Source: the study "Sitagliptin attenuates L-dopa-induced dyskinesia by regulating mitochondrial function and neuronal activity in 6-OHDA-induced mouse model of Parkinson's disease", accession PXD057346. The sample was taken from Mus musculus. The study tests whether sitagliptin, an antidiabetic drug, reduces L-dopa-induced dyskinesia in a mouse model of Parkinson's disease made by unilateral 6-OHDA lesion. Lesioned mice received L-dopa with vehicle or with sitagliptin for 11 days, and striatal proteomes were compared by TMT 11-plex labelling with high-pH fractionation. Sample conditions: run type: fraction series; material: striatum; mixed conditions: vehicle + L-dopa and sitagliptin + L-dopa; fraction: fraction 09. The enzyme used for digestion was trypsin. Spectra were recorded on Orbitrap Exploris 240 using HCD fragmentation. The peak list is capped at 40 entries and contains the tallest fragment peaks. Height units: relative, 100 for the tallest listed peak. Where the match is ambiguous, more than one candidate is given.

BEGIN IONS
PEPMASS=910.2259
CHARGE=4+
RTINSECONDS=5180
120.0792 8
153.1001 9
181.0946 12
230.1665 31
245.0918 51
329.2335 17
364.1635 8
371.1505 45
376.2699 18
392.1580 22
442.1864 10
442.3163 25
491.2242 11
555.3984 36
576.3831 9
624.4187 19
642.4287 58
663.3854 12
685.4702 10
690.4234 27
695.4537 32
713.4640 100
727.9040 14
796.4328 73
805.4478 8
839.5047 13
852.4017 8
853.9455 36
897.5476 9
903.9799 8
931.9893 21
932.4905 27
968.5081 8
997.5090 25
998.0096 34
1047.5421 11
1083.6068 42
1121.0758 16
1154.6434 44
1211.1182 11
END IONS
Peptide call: [TMT6plex]-VIISAPSADAPM[Oxidation]FVMGVN[Deamidated]HEK[TMT6plex]YDNSLK[TMT6plex], probability 0.90; [TMT6plex]-VIISAPSADAPMFVM[Oxidation]GVN[Deamidated]HEK[TMT6plex]YDNSLK[TMT6plex], probability 0.05
Positional isomers that this scan does not fully resolve.
PTMs: a TMT 6/10/11-plex tag on the N-terminus, oxidation on M12, deamidation on N18, a TMT 6/10/11-plex tag on K21 and a TMT 6/10/11-plex tag on K27
Formula: C154[13C]12H264N35[15N]3O48S2
Calculated mass: 3636.9140 Da
Mass error: -10.9 ppm
Bond coverage: 19 of 26
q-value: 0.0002
Observed mass: 3636.874 Da
Residues the ladder does not order: P6-S7, A8-D9, P11-V14, G16-V17, S25-L26
Assignments under the best match:
713.4640 b5
796.4328 y9^2
642.4287 b4
245.0918 PM[Oxidation] internal
371.1505 PSAD internal
1154.6434 b10
1083.6068 b9
853.9455 y10^2
555.3984 b3
998.0096 y13^2 M+1
695.4537 b5-H2O
230.1665 whole tag
932.4905 y12^2 M+1
690.4234 y4
442.3163 b2
997.5090 y13^2
392.1580 PM[Oxidation]F internal
931.9893 y12^2
624.4187 b4-H2O
376.2699 y1
329.2335 b1
727.9040 y8^2
663.3854 y7^2
491.2242 PM[Oxidation]FV internal
442.1864 PSADA internal
685.4702 a5
576.3831 y3
897.5476 b7
968.5081 y6
805.4478 y5
120.0792 immonium F